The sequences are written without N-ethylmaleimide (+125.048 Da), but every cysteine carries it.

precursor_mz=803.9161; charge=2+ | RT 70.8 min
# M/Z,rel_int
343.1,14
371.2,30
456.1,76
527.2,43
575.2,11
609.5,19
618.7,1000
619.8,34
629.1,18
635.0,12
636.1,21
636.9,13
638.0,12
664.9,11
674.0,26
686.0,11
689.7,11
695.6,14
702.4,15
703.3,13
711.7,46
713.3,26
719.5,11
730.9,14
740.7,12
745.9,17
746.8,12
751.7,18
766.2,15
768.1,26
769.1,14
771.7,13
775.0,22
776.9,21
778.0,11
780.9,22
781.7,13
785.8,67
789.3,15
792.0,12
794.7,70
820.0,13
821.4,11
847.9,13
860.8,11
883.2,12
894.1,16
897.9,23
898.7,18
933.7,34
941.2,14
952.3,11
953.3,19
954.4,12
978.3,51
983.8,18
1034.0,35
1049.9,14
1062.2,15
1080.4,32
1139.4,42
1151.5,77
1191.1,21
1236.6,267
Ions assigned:
- y(11)(2+), 618.7
- y(11), 1236.6
- b(11), 1151.5
- y(4), 456.1
- precursor-18(2+), 794.7
- y(13)(2+), 711.7
- y(5), 527.2
- y(10), 1139.4
- b(10), 1080.4
- b(4), 371.2
- y(7), 713.3
Best candidate: ALGEPPTCSVAPAIR
Chance of being right: 0.99
Next best: none
PTMs: only the fixed ones | Precursor error: -0.5 ppm | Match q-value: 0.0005 | Precursor neutral mass: 1605.818 Da | Order taken from the database: A1-L2, G3-E4, P6-C8, S9-V10, P12-R15

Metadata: Digestion: trypsin. Data were collected with CID fragmentation on Orbitrap Fusion Lumos. Fragment masses are of low resolution, good to about 0.5 m/z.